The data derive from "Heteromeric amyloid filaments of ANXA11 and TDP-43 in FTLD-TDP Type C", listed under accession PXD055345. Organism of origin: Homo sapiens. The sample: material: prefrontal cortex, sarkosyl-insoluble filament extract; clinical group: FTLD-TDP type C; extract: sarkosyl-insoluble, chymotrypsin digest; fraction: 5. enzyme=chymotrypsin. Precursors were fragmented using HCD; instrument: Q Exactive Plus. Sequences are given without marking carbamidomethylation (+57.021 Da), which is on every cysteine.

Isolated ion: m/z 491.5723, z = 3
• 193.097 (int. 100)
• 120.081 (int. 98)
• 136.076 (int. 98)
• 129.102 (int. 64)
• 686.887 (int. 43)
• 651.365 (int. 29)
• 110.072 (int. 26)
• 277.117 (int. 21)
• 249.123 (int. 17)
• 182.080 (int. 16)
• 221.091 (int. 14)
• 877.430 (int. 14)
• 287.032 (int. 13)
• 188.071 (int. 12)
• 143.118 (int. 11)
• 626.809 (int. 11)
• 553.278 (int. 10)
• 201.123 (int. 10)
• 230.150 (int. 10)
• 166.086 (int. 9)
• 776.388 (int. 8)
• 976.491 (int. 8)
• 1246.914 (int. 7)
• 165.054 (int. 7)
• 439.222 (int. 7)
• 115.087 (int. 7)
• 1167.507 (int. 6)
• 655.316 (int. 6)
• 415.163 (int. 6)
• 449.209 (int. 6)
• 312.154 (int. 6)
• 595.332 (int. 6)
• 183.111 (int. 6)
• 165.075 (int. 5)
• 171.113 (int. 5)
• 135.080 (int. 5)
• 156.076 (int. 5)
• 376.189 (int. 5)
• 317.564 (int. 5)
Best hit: GYFEVTHDITKY
P(correct): 0.99
Lower-ranked matches: none
PTMs: none
Molecular formula: C69H97N15O21
Error: -2.2 ppm
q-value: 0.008
Protein match: Catalase (CAT, P04040)
Taxon: Homo sapiens
Observed mass: 1471.695 Da
What each peak is: 182.080 -> y1, 776.388 -> y6, 877.430 -> y7, 439.222 -> y7++, 976.491 -> y8, 553.278 -> y9++, 626.809 -> y10++, 221.091 -> b2, 193.097 -> a2, 183.111 -> internal VT-H2O, 201.123 -> internal VT, 230.150 -> internal TK, 249.123 -> internal FE-CO, 277.117 -> internal FE, 110.072 -> H immonium, 120.081 -> F immonium, 136.076 -> Y immonium